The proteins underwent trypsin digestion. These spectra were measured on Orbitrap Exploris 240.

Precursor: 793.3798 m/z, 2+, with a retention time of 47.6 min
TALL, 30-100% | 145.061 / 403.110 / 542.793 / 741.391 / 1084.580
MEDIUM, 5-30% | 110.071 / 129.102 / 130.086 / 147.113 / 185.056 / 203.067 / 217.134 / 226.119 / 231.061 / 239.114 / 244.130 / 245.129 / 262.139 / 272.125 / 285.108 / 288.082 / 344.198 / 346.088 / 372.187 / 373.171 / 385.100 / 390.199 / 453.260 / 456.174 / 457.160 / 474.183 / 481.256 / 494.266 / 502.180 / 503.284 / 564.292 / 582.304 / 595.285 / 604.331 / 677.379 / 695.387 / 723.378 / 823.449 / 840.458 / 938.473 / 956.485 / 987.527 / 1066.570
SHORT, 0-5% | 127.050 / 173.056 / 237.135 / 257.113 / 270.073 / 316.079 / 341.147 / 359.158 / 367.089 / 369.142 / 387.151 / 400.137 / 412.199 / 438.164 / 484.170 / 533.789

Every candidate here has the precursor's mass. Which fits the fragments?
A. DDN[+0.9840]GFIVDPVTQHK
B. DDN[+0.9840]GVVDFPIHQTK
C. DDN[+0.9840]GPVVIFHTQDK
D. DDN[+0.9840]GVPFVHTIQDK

Best fit: D
Matched fragment ions of the b and y series: 4 for A, 7 for B, 8 for C and 15 for D.

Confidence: 0.99
Annotated peaks: 1084.580 = y9, 542.793 = y9++, 403.110 = b4, 741.391 = y6, 145.061 = int. N[+0.9840]G-CO, 231.061 = b2, 604.331 = y5, 245.129 = int. PF, 840.458 = y7, 385.100 = b4-H2O, 474.183 = a5, 582.304 = int. PFVHT, 262.139 = y2, 481.256 = int. PFVH, 1066.570 = y9-H2O, 129.102 = y1-H2O, 217.134 = int. PF-CO, 695.387 = int. PFVHTI, 147.113 = y1, 987.527 = y8, 110.071 = immonium H, 203.067 = a2, 503.284 = y4, 344.198 = int. VPF, 373.171 = y3-NH3, 244.130 = y2-H2O, 502.180 = b5, 723.378 = y6-H2O, 372.187 = y3-H2O, 390.199 = y3, 288.082 = int. DN[+0.9840]G, 239.114 = int. HT, 130.086 = y1-NH3, 346.088 = b3, 272.125 = int. N[+0.9840]GV, 494.266 = y8++, 387.151 = int. DN[+0.9840]GV, 533.789 = y9-H2O++, 237.135 = int. VH, 173.056 = int. N[+0.9840]G, 484.170 = b5-H2O